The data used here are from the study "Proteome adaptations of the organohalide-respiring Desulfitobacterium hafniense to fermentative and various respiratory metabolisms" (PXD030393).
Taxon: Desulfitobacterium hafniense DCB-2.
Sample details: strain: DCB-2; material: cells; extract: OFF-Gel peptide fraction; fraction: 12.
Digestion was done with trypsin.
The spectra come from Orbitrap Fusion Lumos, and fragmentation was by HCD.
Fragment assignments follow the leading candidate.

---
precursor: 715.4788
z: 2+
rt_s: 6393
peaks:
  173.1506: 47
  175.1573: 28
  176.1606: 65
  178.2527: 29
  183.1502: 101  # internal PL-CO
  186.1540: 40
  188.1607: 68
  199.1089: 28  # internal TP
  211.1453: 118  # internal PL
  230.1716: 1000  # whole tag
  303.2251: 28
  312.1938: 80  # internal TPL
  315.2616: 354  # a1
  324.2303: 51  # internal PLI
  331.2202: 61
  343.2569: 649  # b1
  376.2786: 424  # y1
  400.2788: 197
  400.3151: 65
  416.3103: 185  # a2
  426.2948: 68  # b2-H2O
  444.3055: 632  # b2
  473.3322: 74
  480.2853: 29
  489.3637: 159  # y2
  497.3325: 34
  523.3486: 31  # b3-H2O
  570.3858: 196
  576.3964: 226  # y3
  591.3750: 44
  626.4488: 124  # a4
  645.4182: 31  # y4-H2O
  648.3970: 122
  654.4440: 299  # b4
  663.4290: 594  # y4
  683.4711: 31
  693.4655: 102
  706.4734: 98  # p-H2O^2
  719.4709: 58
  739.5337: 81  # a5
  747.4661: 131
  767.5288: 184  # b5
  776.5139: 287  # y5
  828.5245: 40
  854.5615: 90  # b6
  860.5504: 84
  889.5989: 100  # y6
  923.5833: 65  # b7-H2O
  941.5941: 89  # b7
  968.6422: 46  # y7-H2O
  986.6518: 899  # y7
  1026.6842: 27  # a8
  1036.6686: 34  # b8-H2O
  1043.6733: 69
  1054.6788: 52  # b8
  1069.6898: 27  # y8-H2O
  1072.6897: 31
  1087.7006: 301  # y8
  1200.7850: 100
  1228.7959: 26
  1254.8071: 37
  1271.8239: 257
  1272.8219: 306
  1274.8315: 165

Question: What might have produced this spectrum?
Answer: [TMT6plex]-LTPLISSLK[TMT6plex]
Probability correct: 99%
Lower-ranked matches: none close